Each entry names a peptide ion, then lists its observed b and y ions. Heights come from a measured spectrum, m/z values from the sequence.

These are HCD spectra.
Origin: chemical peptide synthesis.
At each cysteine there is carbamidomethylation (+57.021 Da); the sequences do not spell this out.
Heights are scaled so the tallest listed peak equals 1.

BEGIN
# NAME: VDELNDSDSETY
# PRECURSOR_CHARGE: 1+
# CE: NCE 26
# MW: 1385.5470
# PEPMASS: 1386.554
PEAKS
888.358,1.000 = b8
686.299,0.890 = b6
1104.433,0.800 = b10
1205.480,0.650 = b11
975.390,0.510 = b9
344.145,0.480 = b3
773.331,0.470 = b7
930.332,0.460 = y8
571.272,0.440 = b5
457.229,0.410 = b4
1043.416,0.220 = y9
816.289,0.160 = y7
701.262,0.140 = y6
215.103,0.110 = b2
1172.459,0.090 = y10
283.129,0.070 = y2
614.230,0.050 = y5
412.171,0.030 = y3
499.203,0.030 = y4
1287.486,0.020 = y11
182.081,0.010 = y1
END

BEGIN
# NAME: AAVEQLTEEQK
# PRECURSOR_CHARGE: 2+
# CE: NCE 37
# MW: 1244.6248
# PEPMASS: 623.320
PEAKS
634.304,1.000 = y5
747.388,0.680 = y6
143.081,0.670 = b2
242.150,0.600 = b3
1004.490,0.480 = y8
533.257,0.440 = y4
275.171,0.420 = y2
404.214,0.330 = y3
875.447,0.300 = y7
147.113,0.230 = y1
371.193,0.230 = b4
1103.558,0.110 = y9
499.251,0.040 = b5
612.335,0.020 = b6
317.656,0.010 = y5++
END

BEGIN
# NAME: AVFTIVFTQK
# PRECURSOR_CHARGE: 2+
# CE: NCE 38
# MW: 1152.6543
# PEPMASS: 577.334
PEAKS
523.287,1.000 = y4
622.356,0.970 = y5
376.219,0.950 = y3
171.113,0.780 = b2
735.440,0.560 = y6
836.488,0.530 = y7
275.171,0.340 = y2
983.556,0.330 = y8
147.113,0.230 = y1
318.181,0.120 = b3
419.229,0.110 = b4
END

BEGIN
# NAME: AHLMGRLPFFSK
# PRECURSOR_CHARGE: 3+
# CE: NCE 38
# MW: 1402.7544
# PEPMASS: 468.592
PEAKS
209.103,1.000 = b2
234.145,0.350 = y2
147.113,0.320 = y1
322.187,0.160 = b3
381.213,0.120 = y3
390.221,0.110 = b7++
598.336,0.080 = y10++
625.334,0.080 = y5
951.541,0.080 = y8
541.794,0.070 = y9++
438.747,0.040 = b8++
333.679,0.030 = b6++
528.282,0.030 = y4
779.435,0.030 = b7
1023.556,0.030 = b9
1082.582,0.030 = y9
512.281,0.020 = b9++
666.350,0.020 = b6
738.419,0.020 = y6
END

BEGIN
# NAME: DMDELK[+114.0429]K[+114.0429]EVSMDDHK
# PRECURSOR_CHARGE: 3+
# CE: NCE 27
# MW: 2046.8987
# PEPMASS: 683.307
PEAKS
901.423,1.000 = y13++
732.298,0.950 = y6
722.846,0.430 = y10++
831.367,0.430 = y7
779.388,0.380 = y11++
284.172,0.370 = y2
247.075,0.360 = b2
645.266,0.320 = y5
362.102,0.270 = b3
960.409,0.250 = y8
843.909,0.230 = y12++
491.144,0.210 = b4
601.777,0.210 = y9++
399.199,0.130 = y3
1202.547,0.130 = y9
604.228,0.110 = b5
147.113,0.090 = y1
514.226,0.080 = y4
609.277,0.080 = b8++
846.366,0.080 = b6
658.811,0.060 = b9++
416.187,0.040 = y7++
544.756,0.040 = b7++
1217.547,0.040 = b8
366.653,0.030 = y6++
1088.504,0.030 = b7
1403.647,0.030 = b10
END

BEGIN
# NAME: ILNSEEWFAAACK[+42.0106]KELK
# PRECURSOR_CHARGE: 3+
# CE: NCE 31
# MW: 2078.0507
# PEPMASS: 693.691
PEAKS
926.949,1.000 = y15++
1060.582,0.480 = y9
1207.650,0.450 = y10
989.545,0.420 = y8
918.508,0.370 = y7
983.491,0.340 = y16++
869.927,0.310 = y14++
227.175,0.280 = b2
761.890,0.220 = y12++
697.368,0.200 = y11++
847.471,0.190 = y6
1393.730,0.160 = y11
826.411,0.150 = y13++
604.329,0.130 = y10++
147.113,0.120 = y1
260.197,0.100 = y2
530.795,0.090 = y9++
389.239,0.080 = y3
341.218,0.070 = b3
517.334,0.070 = y4
1522.772,0.070 = y12
687.440,0.060 = y5
845.917,0.050 = b14++
910.438,0.020 = b15++
END

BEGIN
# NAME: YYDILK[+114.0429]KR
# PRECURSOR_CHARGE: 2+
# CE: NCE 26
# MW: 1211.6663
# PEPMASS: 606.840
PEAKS
886.547,1.000 = y6
658.436,0.550 = y4
443.777,0.470 = y6++
442.161,0.460 = b3
525.309,0.450 = y7++
545.352,0.350 = y3
771.520,0.300 = y5
327.134,0.230 = b2
175.119,0.180 = y1
386.264,0.160 = y5++
1049.610,0.150 = y7
303.214,0.090 = y2
555.245,0.090 = b4
910.467,0.090 = b6
668.329,0.060 = b5
END

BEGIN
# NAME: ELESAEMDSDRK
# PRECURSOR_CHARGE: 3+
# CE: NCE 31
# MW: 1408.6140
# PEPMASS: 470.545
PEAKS
620.300,1.000 = y5
519.730,0.970 = y9++
751.340,0.960 = y6
505.273,0.590 = y4
476.214,0.580 = y8++
880.383,0.540 = y7
303.214,0.450 = y2
376.174,0.400 = y6++
440.695,0.390 = y7++
584.251,0.370 = y10++
147.113,0.210 = y1
243.134,0.190 = b2
951.420,0.170 = y8
418.241,0.090 = y3
253.140,0.070 = y4++
310.654,0.070 = y5++
END

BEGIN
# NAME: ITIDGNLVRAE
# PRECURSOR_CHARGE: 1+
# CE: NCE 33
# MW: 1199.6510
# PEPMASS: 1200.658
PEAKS
758.416,1.000 = y7
982.568,0.090 = b9
614.314,0.060 = b6
727.398,0.060 = b7
375.199,0.040 = y3
1053.605,0.040 = b10
474.267,0.030 = y4
587.351,0.030 = y5
215.139,0.020 = b2
701.394,0.020 = y6
873.442,0.020 = y8
END

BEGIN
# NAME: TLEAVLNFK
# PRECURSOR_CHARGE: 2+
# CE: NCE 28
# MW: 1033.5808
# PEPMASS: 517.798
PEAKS
820.456,1.000 = y7
215.139,0.450 = b2
691.414,0.330 = y6
521.308,0.160 = y4
620.377,0.130 = y5
408.224,0.100 = y3
344.182,0.090 = b3
415.219,0.050 = b4
294.181,0.040 = y2
467.274,0.030 = y8++
933.540,0.030 = y8
514.287,0.020 = b5
147.113,0.010 = y1
310.692,0.010 = y5++
END

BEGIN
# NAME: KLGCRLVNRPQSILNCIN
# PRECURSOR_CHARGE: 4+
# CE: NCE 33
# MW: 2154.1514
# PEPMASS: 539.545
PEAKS
133.061,1.000 = y1
584.002,0.520 = b15+++
875.499,0.450 = b15++
545.987,0.360 = b14+++
508.293,0.330 = b13+++
818.477,0.270 = b14++
761.935,0.170 = b13++
637.345,0.120 = b16+++
941.535,0.070 = b8
246.145,0.050 = y2
470.598,0.050 = b12+++
955.514,0.050 = b16++
705.393,0.030 = b12++
242.186,0.020 = b2
471.271,0.020 = b8++
549.322,0.020 = b9++
END

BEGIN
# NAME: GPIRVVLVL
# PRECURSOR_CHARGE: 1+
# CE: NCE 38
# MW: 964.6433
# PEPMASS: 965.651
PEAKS
424.267,1.000 = b4
155.081,0.737 = b2
735.488,0.544 = b7
268.166,0.438 = b3
834.556,0.316 = b8
622.404,0.246 = b6
698.492,0.211 = y6
523.335,0.193 = b5
END

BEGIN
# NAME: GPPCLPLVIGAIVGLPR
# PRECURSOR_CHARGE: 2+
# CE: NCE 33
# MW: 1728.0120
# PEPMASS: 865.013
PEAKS
1204.778,1.000 = y12
525.249,0.230 = b5
1574.945,0.170 = y15
895.572,0.150 = y9
155.081,0.140 = b2
782.488,0.140 = y8
412.165,0.120 = b4
994.641,0.080 = y10
1317.862,0.060 = y13
252.134,0.050 = b3
272.172,0.050 = y2
1477.892,0.050 = y14
175.119,0.040 = y1
836.503,0.040 = y16++
1107.725,0.040 = y11
442.277,0.030 = y4
541.346,0.030 = y5
654.430,0.020 = y6
834.454,0.010 = b8
END

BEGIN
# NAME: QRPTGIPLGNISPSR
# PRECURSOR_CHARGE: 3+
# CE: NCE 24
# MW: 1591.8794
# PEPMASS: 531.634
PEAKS
470.764,1.000 = y9++
653.373,0.930 = b6
446.236,0.507 = y4
730.384,0.394 = y7
375.716,0.310 = b7++
517.791,0.211 = b10++
574.333,0.169 = b11++
673.363,0.141 = y6
540.289,0.127 = b5
559.320,0.127 = y5
359.204,0.113 = y3
940.521,0.099 = y9
327.190,0.085 = b6++
460.769,0.085 = b9++
843.468,0.085 = y8
432.259,0.070 = b8++
863.510,0.056 = b8
1034.574,0.056 = b10
175.119,0.042 = y1
920.531,0.042 = b9
285.167,0.028 = b2
337.185,0.028 = y6++
617.849,0.028 = b12++
END